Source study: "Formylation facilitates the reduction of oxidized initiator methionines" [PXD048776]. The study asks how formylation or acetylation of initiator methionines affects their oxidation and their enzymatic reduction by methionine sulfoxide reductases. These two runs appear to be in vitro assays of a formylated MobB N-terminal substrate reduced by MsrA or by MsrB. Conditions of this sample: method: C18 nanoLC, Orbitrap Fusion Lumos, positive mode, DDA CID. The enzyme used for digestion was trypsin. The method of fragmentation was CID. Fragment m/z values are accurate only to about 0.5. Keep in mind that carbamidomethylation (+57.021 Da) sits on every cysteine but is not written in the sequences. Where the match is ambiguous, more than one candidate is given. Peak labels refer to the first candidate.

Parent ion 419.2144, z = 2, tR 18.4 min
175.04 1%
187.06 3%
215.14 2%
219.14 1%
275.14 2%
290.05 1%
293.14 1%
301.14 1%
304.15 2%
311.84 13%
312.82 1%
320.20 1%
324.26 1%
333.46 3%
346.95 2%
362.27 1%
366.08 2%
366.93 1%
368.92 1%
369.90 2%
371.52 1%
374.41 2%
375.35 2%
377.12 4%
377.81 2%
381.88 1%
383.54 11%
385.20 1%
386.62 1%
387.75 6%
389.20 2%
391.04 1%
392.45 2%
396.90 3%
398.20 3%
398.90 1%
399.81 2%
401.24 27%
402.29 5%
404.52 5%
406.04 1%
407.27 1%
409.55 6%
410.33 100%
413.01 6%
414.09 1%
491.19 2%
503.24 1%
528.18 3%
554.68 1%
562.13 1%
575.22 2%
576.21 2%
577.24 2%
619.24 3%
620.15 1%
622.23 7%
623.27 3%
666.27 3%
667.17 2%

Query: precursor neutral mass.
By the relation M = (m/z − 1.00728) × 2, M is 836.414 Da.

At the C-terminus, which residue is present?
Arginine (R)

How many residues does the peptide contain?
Number of residues: 7.

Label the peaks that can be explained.
precursor-H2O++ at 410.33, y5 at 619.24, y4 at 491.19, y5 isotope at 620.15

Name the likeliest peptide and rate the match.
FAQSQTR
Estimated probability: 90%

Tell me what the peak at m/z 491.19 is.
That peak, m/z 491.19, is y4: the last 4 residues (SQTR), charge 1+.

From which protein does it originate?
Abasic site processing protein YedK (yedK, P76318), residues 5 to 11.

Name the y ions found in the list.
y4 and y5.